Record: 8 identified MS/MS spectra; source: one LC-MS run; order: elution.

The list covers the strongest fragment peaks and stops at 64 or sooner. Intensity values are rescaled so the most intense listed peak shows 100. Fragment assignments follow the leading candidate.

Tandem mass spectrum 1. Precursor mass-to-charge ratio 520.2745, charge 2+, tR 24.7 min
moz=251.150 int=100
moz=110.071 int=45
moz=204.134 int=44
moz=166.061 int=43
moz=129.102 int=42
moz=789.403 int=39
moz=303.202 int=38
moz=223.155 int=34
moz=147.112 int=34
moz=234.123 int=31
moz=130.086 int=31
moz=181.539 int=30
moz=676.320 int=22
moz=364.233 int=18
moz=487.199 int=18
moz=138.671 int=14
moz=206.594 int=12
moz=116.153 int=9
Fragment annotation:
147.112	y1 +K
204.134	y2 +G
303.202	y3 +V
676.320	y6 +EED
789.403	y7 +L
251.150	b2 +LH
364.233	b3 +L
129.102	y1-H2O
130.086	y1-NH3
223.155	a2
110.071	imm. H
Best hit: LHLEEDVGK
Probability: 0.98

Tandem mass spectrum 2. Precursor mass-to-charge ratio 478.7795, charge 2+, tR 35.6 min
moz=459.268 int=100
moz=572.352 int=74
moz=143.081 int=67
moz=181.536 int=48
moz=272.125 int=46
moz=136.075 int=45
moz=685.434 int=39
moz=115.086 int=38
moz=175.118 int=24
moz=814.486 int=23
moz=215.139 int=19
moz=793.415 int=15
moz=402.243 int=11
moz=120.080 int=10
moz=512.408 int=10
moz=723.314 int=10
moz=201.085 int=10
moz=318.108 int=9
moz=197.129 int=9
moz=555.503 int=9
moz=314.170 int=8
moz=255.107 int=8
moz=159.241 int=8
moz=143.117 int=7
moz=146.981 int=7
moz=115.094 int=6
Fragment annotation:
175.118	y1 +R
402.243	y3 +IN
459.268	y4 +G
572.352	y5 +L
685.434	y6 +L
814.486	y7 +E
143.081	b2 +AA
272.125	b3 +E
115.086	a2
201.085	internal-AE
314.170	internal-AEL
Best hit: AAELLGINR
Probability: 0.99

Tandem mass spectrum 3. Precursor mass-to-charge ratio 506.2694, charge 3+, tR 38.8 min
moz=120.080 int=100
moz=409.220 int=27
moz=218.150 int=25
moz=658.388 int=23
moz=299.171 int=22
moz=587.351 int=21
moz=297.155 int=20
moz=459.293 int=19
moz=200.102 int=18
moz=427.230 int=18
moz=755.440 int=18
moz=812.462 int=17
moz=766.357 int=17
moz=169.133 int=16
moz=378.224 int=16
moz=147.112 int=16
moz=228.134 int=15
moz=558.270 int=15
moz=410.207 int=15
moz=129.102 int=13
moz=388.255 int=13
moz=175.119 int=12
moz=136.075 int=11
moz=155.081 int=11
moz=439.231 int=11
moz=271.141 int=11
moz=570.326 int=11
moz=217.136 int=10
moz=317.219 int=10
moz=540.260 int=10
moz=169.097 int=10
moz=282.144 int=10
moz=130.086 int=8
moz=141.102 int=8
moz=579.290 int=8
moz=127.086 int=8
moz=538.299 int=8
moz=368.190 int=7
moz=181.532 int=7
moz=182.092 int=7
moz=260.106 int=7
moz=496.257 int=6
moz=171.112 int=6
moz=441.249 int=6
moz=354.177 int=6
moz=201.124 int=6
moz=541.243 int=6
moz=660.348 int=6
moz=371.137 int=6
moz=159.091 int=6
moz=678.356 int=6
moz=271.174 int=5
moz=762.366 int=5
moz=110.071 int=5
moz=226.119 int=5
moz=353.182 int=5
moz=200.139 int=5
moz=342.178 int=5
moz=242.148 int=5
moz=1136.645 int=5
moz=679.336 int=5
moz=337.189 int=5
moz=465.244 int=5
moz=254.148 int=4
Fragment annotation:
147.112	y1 +K
218.150	y2 +A
317.219	y3 +V
388.255	y4 +A
459.293	y5 +A
587.351	y6 +Q
658.388	y7 +A
755.440	y8 +P
378.224	y8^2+
812.462	y9 +G
200.102	b2 +QA
299.171	b3 +V
427.230	b4 +Q
558.270	b5 +M
762.366	b7 +FG
129.102	y1-H2O
130.086	y1-NH3
200.139	y2-H2O
201.124	y2-NH3
570.326	y6-NH3
182.092	b2-H2O
282.144	b3-NH3
409.220	b4-H2O
410.207	b4-NH3
540.260	b5-H2O
541.243	b5-NH3
271.174	a3
127.086	internal-GP-CO
141.102	internal-PA-CO
155.081	internal-GP
169.097	internal-PA
171.112	internal-AV
226.119	internal-GPA
228.134	internal-VQ
242.148	internal-AAV
260.106	internal-QM
271.141	internal-AQA
297.155	internal-PAQ
342.178	internal-AQAA
354.177	internal-GPAQ
368.190	internal-PAQA
439.231	internal-PAQAA
538.299	internal-PAQAAV
120.080	imm. F
Best hit: QAVQMFGPAQAAVAK
Probability: 0.99

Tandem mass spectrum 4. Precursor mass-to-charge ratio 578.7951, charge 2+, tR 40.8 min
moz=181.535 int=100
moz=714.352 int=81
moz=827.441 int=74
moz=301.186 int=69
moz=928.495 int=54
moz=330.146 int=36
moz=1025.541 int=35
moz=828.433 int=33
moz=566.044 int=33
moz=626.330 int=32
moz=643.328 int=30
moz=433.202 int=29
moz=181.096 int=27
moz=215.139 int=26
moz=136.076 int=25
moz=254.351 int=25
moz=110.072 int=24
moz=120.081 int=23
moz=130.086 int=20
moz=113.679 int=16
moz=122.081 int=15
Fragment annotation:
643.328	y5
714.352	y6 +A
827.441	y7 +L
928.495	y8 +T
1025.541	y9 +P
330.146	b3 +MPT
215.139	internal-TL
136.076	imm. Y
Best hit: MPTLAAYAYR
Probability: 0.95

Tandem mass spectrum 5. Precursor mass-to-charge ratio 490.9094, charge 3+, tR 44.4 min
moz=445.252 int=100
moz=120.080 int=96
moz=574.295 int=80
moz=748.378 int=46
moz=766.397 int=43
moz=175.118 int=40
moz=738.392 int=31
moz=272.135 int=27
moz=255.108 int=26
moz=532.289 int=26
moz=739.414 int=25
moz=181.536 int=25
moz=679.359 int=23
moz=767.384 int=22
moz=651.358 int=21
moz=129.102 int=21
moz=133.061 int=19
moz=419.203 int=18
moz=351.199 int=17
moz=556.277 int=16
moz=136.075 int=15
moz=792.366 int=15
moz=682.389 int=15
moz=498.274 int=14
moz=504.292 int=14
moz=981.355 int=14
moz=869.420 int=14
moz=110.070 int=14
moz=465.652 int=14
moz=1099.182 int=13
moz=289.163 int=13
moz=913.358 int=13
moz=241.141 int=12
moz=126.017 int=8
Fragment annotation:
175.118	y1 +R
289.163	y2 +N
445.252	y4 +GV
574.295	y5 +E
792.366	y7 +AM[Oxidation]
272.135	b2 +DR
419.203	b3 +F
532.289	b4 +L
679.359	b5 +F
255.108	b2-NH3
504.292	a4
651.358	a5
120.080	imm. F
Best hit: DRFLFAM[Oxidation]EGVNR
Probability: 0.98

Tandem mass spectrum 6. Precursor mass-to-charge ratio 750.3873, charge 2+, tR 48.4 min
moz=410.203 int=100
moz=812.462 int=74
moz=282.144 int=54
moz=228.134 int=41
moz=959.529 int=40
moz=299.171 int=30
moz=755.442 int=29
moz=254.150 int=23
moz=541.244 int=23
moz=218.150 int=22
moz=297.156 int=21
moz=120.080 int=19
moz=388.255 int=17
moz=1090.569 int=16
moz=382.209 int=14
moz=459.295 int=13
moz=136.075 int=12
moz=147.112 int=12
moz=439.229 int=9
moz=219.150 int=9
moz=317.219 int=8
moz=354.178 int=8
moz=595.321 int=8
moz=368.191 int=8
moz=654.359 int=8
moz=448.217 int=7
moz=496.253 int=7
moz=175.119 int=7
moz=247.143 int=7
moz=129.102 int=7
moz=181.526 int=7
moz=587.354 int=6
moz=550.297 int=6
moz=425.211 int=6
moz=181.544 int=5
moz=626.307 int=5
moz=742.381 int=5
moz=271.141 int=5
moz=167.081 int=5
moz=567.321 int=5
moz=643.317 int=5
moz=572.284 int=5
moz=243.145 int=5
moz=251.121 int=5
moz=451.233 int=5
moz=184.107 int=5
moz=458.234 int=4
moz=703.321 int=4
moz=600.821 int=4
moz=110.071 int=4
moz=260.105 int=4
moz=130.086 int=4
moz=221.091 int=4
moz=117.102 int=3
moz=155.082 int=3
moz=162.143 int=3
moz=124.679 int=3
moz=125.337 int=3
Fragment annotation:
147.112	y1 +K
218.150	y2 +A
317.219	y3 +V
388.255	y4 +A
459.295	y5 +A
587.354	y6 +Q
755.442	y8 +PA
812.462	y9 +G
959.529	y10 +F
1090.569	y11 +M
282.144	b3 +[Gln->pyro-Glu]-QAV
410.203	b4 +Q
541.244	b5 +M
129.102	y1-H2O
130.086	y1-NH3
155.082	a2
254.150	a3
382.209	a4
228.134	internal-VQ
260.105	internal-QM
271.141	internal-AQA
297.156	internal-PAQ
299.171	internal-AVQ
354.178	internal-GPAQ
368.191	internal-PAQA
439.229	internal-PAQAA
120.080	imm. F
Best hit: [Gln->pyro-Glu]-QAVQMFGPAQAAVAK
Probability: 0.99

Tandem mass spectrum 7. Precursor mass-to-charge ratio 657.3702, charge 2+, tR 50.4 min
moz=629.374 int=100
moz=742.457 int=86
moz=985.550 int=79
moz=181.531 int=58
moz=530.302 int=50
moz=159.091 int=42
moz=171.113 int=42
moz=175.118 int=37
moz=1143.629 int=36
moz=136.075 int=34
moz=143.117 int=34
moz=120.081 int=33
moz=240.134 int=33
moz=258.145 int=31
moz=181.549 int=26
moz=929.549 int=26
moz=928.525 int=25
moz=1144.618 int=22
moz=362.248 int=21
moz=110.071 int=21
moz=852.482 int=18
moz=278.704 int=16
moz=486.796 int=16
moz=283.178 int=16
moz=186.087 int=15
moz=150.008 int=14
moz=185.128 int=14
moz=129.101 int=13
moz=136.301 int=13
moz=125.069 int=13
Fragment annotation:
175.118	y1 +R
530.302	y5
629.374	y6 +V
742.457	y7 +I
928.525	y8 +W
985.550	y9 +G
1143.629	y11 +SA
171.113	b2 +VA
258.145	b3 +S
240.134	b3-H2O
143.117	a2
186.087	internal-AN
159.091	imm. W
Best hit: VASAGWIVANLGR
Probability: 0.99

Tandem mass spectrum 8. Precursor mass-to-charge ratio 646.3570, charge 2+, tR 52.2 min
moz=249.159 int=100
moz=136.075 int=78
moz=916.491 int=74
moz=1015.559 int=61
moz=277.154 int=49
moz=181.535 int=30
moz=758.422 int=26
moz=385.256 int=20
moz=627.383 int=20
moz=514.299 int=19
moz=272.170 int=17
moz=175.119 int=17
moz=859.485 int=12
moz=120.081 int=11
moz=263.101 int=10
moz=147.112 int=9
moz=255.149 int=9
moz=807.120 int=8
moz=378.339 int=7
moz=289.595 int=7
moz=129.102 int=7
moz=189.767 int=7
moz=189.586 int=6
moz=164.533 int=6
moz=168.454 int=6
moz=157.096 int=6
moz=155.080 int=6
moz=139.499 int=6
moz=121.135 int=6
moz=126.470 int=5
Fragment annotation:
175.119	y1 +R
272.170	y2 +P
385.256	y3 +L
514.299	y4 +E
627.383	y5 +I
758.422	y6 +M
916.491	y8 +GT
1015.559	y9 +V
277.154	b2 +YL
249.159	a2
129.102	internal-VG-CO
157.096	internal-VG
136.075	imm. Y
Best hit: YLVGTMIELPR
Probability: 0.99

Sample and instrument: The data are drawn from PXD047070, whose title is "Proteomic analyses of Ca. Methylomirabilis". The sample material stems from Methylomirabilis (SeqCode). Proteomic profiling of a bioreactor enrichment culture of Candidatus Methylomirabilis performing methane-dependent complete denitrification. Per the protocol, three biological replicates were sampled at the enrichment stage (day 380) and at the purification stage (day 1330); only one run is deposited. Sample conditions: treatment: methane-dependent complete denitrification; method: LC-MS/MS data-dependent acquisition. Digested with trypsin. The method of fragmentation was HCD.